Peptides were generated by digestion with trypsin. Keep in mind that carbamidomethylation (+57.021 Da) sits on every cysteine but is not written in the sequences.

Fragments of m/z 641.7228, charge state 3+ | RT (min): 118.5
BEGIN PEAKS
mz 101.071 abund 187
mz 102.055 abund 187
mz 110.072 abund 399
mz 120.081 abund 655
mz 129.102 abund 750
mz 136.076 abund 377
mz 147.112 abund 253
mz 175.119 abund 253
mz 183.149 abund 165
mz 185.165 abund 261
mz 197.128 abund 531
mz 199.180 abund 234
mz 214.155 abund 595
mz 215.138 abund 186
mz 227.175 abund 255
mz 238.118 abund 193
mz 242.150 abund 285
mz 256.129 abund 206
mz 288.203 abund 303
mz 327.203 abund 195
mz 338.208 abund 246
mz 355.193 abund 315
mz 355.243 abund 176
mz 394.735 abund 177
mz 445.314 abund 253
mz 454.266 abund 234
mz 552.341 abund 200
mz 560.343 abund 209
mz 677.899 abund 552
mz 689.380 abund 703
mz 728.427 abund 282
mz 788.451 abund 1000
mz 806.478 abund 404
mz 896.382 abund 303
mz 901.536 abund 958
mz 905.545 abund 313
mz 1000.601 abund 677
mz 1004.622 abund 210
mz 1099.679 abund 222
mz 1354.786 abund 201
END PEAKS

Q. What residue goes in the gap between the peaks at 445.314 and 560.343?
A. Between the peaks lies a gap of 115.029, matching aspartate (D), for which the residue mass is 115.027.

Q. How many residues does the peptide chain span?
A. It has 18 residues.

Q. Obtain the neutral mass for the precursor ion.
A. 1922.147 Da, calculated as (m/z − 1.00728) × 3.

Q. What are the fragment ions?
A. a(1) (101.071), imm. E (102.055), y(1)-H2O (129.102), y(1) (147.112), internal-LT-H2O (197.128), internal-LL-CO (199.180), a(2) (214.155), internal-LT (215.138), internal-LL (227.175), internal-PSA-H2O (238.118), b(2) (242.150), internal-PSA (256.129), b(3)-NH3 (338.208), y(7)++ (394.735), y(4) (445.314), internal-PSAVV (454.266), b(5)-NH3 (552.341), y(5) (560.343), y(13)++ (677.899), y(6) (689.380), y(14)++ (728.427), y(7) (788.451), b(8)-H2O (806.478), y(8) (901.536), b(9)-H2O (905.545), y(9) (1000.601), b(10)-H2O (1004.622), y(10) (1099.679), y(13) (1354.786)

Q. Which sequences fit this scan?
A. QLLLTPSAVVIVEDAKVK - very strong, 99%

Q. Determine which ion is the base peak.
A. The ion y(7) gives the peak at m/z 788.451; it corresponds to the last 7 residues (VEDAKVK), charge 1+.

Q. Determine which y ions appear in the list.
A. y1, y4, y5, y6, y7, y8, y9, y10, y13 and y14.

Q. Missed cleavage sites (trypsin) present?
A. The count is 1, after K16.